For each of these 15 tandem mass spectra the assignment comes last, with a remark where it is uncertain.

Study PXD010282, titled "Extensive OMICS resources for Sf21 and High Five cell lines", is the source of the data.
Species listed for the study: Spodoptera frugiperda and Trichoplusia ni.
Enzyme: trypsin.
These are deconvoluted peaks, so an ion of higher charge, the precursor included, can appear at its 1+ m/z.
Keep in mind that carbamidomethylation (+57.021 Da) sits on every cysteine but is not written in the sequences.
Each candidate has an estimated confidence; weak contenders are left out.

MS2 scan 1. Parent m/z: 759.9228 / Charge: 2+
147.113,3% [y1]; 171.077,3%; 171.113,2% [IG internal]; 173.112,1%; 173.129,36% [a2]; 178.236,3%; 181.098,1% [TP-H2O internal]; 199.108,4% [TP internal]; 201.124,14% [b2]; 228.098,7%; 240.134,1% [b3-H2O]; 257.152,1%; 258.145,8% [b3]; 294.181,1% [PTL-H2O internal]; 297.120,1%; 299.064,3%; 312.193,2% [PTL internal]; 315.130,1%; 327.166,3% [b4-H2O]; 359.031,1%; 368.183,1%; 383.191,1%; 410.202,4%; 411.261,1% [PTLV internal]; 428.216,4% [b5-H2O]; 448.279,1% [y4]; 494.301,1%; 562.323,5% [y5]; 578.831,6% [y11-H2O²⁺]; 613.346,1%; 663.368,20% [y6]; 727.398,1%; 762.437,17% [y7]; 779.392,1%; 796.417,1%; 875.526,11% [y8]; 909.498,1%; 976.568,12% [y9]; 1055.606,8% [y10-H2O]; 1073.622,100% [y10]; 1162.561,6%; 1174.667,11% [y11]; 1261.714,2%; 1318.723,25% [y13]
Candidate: SIGSTPTLVTNTSLK
Confidence: very high
Elemental formula: C65H115N17O24; Calculated mass: 1517.8301 Da

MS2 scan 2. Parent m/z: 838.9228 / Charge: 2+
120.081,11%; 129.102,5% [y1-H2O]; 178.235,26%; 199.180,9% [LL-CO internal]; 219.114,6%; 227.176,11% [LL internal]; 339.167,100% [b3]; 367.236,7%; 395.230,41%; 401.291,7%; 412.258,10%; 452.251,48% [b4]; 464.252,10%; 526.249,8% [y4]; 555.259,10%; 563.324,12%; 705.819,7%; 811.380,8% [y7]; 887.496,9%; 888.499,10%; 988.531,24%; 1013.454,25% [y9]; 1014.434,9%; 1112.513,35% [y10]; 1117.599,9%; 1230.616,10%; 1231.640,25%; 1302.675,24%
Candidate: [Gln->pyro-Glu]-QVQLLVSDADVESYK
Confidence: high
Elemental formula: C74H117N17O27; Calculated mass: 1675.8305 Da

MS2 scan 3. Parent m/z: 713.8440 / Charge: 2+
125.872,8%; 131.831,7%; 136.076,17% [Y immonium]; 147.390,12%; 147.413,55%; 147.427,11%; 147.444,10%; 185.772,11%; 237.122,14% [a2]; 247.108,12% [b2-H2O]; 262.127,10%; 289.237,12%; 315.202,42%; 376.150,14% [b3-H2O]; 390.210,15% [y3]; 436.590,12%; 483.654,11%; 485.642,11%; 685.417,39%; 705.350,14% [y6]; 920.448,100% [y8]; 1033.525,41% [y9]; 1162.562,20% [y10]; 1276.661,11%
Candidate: YTELSQSEVSQR
Confidence: high
Elemental formula: C59H95N17O24; Calculated mass: 1425.6736 Da

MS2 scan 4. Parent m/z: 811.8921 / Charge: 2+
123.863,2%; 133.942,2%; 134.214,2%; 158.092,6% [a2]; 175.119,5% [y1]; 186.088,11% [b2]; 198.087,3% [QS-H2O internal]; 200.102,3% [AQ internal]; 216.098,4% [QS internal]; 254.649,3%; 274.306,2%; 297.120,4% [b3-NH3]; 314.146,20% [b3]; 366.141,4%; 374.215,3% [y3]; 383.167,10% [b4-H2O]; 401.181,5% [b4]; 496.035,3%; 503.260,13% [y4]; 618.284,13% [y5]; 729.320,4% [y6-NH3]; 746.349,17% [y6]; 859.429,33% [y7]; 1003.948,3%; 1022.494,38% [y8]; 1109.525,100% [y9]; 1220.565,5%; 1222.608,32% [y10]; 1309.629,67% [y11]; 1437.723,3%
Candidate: NAQSLSYLQDEAQR
Confidence: very high
Elemental formula: C67H107N21O26; Calculated mass: 1621.7696 Da

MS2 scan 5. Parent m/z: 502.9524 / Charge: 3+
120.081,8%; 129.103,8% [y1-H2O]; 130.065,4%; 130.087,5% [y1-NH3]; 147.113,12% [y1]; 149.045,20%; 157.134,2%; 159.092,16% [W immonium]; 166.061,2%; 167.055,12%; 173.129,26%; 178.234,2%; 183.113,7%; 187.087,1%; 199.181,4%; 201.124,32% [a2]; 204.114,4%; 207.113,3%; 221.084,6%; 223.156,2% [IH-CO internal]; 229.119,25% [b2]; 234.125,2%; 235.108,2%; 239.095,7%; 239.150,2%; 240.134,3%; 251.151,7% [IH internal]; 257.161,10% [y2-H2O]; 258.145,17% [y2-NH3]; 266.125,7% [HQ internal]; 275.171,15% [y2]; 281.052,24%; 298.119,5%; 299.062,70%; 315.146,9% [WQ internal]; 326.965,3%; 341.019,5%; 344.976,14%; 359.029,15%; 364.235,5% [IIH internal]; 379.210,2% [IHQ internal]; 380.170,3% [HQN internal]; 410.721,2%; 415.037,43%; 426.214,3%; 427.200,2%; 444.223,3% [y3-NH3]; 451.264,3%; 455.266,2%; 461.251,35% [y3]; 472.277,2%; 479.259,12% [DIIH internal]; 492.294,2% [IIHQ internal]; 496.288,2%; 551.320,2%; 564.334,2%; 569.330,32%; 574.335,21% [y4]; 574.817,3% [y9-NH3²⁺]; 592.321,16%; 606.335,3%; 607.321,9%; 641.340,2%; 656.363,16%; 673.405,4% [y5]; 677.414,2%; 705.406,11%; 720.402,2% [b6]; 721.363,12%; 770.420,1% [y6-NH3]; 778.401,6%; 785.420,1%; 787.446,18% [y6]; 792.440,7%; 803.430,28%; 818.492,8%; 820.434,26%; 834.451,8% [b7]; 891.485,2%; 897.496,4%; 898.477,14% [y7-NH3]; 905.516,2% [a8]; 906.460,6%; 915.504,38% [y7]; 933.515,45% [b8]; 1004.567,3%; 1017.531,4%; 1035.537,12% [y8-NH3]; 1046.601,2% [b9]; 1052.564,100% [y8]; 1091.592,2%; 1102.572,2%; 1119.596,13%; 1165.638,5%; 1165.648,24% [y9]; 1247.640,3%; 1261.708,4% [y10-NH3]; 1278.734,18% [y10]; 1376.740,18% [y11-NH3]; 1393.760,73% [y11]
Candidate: IDIIHQNVIWQK
Confidence: very high
Elemental formula: C70H111N19O18; Calculated mass: 1505.8354 Da

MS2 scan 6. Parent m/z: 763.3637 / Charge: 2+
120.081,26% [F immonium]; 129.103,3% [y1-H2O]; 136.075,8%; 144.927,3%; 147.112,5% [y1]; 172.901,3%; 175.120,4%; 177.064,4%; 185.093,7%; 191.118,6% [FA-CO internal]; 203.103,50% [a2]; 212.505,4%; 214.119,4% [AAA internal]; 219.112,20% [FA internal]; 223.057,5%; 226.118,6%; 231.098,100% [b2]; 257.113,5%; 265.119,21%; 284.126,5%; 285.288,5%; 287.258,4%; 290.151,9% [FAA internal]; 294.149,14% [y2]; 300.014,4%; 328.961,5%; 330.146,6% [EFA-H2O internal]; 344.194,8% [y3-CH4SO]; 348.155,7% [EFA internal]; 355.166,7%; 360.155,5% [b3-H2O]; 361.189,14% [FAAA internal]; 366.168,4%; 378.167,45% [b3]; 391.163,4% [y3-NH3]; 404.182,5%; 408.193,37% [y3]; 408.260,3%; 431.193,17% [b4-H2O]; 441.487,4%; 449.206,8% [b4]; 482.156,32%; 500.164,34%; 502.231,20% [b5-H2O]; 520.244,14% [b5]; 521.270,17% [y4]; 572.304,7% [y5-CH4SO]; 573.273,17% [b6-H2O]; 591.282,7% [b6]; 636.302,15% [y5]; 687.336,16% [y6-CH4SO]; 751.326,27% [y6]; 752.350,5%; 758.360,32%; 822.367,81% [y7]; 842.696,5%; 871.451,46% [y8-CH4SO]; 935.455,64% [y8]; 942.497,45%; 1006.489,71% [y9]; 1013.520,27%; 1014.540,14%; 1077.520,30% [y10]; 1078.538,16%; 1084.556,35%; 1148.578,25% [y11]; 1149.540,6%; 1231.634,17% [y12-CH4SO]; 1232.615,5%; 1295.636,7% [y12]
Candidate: TEFAAALADDLNM[Oxidation]K
Confidence: very high
Elemental formula: C65H104N16O24S; Calculated mass: 1524.7130 Da

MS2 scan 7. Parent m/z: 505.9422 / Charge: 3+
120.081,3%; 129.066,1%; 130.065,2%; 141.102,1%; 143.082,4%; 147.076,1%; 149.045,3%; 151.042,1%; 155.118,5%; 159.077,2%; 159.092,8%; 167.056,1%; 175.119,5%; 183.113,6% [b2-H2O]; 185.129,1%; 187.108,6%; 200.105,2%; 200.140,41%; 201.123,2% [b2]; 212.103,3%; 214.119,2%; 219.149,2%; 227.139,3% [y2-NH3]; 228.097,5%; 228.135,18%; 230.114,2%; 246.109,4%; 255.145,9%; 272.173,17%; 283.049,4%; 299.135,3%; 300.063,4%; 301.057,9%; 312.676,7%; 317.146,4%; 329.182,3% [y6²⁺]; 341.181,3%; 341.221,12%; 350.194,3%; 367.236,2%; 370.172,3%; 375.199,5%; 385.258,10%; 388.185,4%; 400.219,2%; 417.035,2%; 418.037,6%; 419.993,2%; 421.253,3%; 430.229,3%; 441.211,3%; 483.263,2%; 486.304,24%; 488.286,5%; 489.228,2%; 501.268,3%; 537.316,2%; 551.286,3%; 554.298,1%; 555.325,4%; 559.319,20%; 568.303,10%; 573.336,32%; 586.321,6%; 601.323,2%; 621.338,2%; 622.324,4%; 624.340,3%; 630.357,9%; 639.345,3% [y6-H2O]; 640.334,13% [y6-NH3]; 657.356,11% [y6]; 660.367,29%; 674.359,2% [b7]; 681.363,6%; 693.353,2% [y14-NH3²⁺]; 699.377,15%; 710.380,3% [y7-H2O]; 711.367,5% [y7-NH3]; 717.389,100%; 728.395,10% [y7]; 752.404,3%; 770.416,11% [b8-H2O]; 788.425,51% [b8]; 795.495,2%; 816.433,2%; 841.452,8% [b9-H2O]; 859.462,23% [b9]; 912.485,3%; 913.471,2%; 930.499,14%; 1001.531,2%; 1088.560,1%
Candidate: LSTASLTNAEGARPK
Confidence: moderate

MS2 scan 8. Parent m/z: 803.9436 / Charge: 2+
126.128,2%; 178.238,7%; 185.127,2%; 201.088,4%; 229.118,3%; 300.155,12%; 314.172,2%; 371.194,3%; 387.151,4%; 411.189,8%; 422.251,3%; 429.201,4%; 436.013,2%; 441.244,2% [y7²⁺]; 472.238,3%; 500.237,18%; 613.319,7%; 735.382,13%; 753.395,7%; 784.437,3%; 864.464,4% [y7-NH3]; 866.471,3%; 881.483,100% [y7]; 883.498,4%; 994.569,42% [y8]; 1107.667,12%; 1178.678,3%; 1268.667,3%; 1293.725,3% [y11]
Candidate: GQKGIELVHNAWVR
Confidence: low

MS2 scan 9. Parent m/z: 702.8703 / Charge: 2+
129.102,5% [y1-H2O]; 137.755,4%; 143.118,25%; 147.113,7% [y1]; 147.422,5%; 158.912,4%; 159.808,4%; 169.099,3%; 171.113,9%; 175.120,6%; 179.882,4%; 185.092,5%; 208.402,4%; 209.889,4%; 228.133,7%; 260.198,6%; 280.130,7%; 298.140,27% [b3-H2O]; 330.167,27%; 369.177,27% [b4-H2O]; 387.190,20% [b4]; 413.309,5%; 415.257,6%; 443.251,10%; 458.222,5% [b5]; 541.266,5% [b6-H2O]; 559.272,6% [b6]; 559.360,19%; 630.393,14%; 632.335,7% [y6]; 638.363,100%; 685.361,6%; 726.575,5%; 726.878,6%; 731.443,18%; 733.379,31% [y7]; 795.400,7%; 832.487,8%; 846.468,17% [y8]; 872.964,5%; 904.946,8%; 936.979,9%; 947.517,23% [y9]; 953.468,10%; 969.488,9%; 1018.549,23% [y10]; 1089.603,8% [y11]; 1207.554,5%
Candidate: [Acetyl]-ATTAATLTSQQAAK
Confidence: very high
Elemental formula: C58H101N17O23; Calculated mass: 1403.7256 Da

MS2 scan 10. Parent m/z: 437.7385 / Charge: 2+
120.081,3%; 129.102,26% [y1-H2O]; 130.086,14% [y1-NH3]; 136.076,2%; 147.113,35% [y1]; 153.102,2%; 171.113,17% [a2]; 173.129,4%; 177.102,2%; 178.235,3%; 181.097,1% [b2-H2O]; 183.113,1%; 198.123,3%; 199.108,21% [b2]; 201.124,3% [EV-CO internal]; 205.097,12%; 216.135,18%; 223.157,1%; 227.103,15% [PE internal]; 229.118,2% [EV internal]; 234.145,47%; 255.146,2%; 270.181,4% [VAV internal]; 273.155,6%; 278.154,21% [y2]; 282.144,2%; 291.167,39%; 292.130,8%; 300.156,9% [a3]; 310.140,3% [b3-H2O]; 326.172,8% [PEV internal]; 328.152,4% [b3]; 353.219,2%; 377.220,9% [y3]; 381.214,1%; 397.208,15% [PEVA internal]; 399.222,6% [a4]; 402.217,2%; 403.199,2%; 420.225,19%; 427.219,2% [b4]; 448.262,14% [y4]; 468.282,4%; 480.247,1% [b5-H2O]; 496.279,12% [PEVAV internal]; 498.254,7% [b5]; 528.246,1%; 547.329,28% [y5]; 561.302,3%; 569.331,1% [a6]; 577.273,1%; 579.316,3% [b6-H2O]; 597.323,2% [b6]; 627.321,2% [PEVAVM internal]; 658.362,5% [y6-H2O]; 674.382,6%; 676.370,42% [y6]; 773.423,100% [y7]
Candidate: TPEVAVMK
Confidence: very high
Elemental formula: C38H67N9O12S; Calculated mass: 873.4630 Da

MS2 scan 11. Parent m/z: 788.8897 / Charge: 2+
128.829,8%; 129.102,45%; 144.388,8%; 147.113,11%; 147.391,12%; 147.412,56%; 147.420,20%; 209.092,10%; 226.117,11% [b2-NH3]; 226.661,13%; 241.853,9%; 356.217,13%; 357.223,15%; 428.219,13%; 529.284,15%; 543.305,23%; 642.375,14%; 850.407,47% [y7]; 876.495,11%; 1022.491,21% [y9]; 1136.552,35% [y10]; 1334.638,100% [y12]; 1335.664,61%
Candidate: KNPTNTAGLNDFER
Confidence: high
Elemental formula: C66H105N21O24; Calculated mass: 1575.7641 Da

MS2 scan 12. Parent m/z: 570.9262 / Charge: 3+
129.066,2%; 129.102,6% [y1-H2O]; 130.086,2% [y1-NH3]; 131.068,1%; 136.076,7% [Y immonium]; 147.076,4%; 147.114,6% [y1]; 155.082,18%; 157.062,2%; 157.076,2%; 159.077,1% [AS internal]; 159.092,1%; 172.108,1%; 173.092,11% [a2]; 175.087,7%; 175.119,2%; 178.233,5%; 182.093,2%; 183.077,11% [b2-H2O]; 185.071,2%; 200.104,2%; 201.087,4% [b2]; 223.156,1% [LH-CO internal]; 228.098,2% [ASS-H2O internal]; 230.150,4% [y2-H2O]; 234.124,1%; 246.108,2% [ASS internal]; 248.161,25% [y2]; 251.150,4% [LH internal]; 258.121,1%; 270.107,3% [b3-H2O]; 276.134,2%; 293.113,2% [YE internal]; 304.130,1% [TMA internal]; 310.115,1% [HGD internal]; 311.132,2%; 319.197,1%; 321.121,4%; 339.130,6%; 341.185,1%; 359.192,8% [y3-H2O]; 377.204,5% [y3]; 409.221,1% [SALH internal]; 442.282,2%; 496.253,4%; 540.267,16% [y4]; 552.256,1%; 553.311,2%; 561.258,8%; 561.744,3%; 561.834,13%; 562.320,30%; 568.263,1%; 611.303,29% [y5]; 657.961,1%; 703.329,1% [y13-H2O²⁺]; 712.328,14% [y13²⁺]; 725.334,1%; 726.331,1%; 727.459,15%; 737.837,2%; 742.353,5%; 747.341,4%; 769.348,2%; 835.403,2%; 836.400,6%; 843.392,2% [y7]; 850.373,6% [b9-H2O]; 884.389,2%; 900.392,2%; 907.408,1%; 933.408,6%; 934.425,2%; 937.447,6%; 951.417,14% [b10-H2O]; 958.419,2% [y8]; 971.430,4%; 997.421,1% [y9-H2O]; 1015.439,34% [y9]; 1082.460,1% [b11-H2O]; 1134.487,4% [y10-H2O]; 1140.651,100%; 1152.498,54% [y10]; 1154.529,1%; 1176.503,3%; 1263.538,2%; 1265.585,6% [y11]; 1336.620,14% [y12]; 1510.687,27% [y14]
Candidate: EASSALHGDTMAYETK
Confidence: very high
Elemental formula: C71H111N19O28S; Calculated mass: 1709.7567 Da

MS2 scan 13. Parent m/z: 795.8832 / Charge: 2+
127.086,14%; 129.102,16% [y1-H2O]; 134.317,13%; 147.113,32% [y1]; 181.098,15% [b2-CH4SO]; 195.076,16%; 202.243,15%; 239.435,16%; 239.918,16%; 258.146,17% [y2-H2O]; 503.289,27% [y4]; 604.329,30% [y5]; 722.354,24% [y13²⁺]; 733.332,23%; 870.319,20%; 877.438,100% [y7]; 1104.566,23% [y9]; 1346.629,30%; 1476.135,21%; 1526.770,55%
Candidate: M[Oxidation]PGANNISWTNLEK
Confidence: high
Elemental formula: C68H107N19O23S; Calculated mass: 1589.7508 Da

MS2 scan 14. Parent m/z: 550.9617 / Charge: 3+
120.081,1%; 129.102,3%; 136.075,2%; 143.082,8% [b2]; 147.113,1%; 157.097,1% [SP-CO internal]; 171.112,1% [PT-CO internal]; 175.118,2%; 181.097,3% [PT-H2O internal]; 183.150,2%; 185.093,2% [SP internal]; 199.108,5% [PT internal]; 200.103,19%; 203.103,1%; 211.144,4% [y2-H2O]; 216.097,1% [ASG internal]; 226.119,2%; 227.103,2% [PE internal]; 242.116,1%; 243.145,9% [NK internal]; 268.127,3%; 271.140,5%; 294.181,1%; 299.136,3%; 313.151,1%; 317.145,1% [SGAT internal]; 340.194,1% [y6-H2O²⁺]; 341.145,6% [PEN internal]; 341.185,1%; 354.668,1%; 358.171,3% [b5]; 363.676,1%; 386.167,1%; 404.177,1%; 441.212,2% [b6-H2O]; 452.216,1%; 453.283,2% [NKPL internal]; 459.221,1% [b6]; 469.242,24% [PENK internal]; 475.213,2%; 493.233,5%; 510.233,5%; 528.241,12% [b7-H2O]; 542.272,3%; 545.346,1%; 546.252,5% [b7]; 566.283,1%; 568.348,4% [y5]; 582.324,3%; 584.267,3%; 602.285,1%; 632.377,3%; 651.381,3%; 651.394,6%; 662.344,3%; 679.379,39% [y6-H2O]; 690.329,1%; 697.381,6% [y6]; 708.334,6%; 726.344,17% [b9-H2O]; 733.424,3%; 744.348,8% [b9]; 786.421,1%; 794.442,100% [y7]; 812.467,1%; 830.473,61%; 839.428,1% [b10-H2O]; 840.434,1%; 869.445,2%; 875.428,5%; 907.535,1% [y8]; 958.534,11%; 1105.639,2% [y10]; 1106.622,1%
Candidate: AASGATSPTIPENKPLP
Confidence: very high
Elemental formula: C72H119N19O25; Calculated mass: 1649.8625 Da

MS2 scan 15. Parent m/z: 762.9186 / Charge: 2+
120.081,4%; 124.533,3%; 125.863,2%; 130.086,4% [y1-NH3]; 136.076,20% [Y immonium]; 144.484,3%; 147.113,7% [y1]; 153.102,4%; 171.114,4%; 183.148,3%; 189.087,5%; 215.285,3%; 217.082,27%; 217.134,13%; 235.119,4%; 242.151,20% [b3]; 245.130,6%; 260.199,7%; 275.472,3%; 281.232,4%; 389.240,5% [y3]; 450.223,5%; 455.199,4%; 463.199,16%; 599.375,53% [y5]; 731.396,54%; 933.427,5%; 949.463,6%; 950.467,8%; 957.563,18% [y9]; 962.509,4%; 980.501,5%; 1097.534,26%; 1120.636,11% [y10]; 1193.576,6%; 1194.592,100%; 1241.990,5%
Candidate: AGLYYSSAIPLLEK
Confidence: high
Elemental formula: C72H113N15O21; Calculated mass: 1523.8235 Da